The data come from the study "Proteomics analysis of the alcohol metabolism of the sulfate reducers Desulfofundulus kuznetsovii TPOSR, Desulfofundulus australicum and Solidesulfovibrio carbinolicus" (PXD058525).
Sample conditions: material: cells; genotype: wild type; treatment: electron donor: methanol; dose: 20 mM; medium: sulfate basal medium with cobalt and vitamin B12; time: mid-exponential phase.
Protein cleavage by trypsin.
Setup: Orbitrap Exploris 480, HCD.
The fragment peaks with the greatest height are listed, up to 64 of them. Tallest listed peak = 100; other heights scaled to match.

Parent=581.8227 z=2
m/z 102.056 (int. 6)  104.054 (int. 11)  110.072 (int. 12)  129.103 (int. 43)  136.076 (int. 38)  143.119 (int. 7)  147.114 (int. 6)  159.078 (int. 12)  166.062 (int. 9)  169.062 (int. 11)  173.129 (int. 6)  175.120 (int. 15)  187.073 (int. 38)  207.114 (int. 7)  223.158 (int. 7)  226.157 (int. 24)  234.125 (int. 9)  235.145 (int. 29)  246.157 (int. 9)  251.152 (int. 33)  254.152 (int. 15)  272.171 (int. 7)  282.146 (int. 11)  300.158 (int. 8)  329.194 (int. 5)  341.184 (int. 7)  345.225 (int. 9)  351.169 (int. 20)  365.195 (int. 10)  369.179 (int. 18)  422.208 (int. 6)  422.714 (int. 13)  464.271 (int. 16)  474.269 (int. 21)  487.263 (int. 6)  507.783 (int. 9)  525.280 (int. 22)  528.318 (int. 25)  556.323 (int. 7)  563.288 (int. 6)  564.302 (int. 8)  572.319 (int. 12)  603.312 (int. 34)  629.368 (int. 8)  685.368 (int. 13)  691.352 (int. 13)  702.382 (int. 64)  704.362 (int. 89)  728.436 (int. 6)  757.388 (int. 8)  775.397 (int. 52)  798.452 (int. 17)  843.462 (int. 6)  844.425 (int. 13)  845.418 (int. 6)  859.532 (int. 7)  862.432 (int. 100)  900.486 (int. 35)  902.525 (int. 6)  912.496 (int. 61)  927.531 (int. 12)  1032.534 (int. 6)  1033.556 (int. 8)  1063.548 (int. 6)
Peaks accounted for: 102.06 imm E, 110.07 imm H, 175.12 y1, 223.16 a2, 251.15 b2, 329.19 y3, 365.20 b3, 525.28 y9(2+), 556.32 y5, 685.37 y6, 798.45 y7, 912.50 y8, 1032.53 y9-17
Putative IDs: {"LHNIELNPGR": "99%"}
PTMs: none | Molecular formula: C50H83N17O15 | Matched intensity: 18% | Cleavages seen: 7 of 9 | Source protein: Large ribosomal subunit protein uL2 (rplB, A0A4P6HQK7) | Neutral mass: 1161.631 Da | Termini: one end was not made by the enzyme | Stretches of unproven order: L6-N7, P8-G9